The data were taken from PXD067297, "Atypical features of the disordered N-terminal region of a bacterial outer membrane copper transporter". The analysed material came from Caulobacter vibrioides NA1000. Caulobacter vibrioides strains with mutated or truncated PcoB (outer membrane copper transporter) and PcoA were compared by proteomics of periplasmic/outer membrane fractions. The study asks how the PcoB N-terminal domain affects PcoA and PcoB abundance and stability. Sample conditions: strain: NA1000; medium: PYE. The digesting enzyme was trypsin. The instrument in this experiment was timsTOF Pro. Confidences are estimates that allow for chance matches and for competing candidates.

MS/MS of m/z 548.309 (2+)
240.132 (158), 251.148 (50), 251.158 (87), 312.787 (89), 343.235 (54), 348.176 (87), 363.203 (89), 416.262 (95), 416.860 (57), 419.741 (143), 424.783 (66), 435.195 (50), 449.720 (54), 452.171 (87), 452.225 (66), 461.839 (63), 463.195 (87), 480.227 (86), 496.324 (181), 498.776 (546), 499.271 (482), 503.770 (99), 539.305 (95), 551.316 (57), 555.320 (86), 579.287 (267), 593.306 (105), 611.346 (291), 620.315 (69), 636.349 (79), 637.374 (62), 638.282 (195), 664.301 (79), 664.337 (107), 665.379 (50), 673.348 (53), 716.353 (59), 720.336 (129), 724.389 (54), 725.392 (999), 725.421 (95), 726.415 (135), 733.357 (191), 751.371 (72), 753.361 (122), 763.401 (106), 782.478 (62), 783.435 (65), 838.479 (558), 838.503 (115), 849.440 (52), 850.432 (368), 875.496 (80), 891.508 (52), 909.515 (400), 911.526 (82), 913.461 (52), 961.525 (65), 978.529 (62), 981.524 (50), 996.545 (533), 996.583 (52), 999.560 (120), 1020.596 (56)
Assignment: VSALNDHLVK, secure, 99%
Mods: none; Formula: C48H82N14O15; Calculated mass: 1094.6084 Da; Intensity explained: 51%; Bonds covered: 7 of 9; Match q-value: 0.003; Source protein: Uncharacterized protein (CCNA_03873, A0A0H3CDE0); Species: Caulobacter vibrioides; Residues the ladder does not order: H7-L8, V9-K10
Annotation:
240.132 → b3-H2O
251.148 → internal HL
363.203 → y6²⁺
419.741 → y7²⁺
496.324 → y4
498.776 → y9²⁺
539.305 → precursor-H2O²⁺
611.346 → y5
720.336 → b7-NH3
725.392 → y6
838.479 → y7
850.432 → b8
891.508 → y8-H2O
909.515 → y8
978.529 → y9-H2O
996.545 → y9